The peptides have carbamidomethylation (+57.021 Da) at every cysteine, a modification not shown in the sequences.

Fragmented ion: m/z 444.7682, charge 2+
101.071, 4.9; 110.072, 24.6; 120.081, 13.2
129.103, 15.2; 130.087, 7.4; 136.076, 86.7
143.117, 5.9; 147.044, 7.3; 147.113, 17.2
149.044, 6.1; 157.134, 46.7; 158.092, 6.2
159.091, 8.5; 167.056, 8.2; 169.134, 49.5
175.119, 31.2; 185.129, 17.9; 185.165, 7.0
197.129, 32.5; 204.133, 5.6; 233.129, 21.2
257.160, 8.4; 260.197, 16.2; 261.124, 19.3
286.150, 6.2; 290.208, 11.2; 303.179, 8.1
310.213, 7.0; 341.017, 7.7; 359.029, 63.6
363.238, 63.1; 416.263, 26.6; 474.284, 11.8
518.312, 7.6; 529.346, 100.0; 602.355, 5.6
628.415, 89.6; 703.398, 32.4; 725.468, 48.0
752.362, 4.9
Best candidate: YPVLLQR - confident
Elemental formula: C42H69N11O10
Share of listed intensity explained: 63%
Backbone bonds with an ion: 6 of 6
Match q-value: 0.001
Neutral mass: 887.522 Da
Residues whose order the peaks leave open: none
Peak annotations:
Q immonium: 101.071
Y immonium: 136.076
y1-NH3: 158.092
int PV-CO: 169.134
y1: 175.119
int PV: 197.129
a2: 233.129
b2: 261.124
y2-NH3: 286.150
y2: 303.179
int PVL: 310.213
y6++: 363.238
y3: 416.263
y4: 529.346
y5: 628.415
y6: 725.468

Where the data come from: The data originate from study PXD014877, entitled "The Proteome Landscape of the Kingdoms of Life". Proteins were digested with trypsin. Instrument and fragmentation method: Q Exactive, HCD.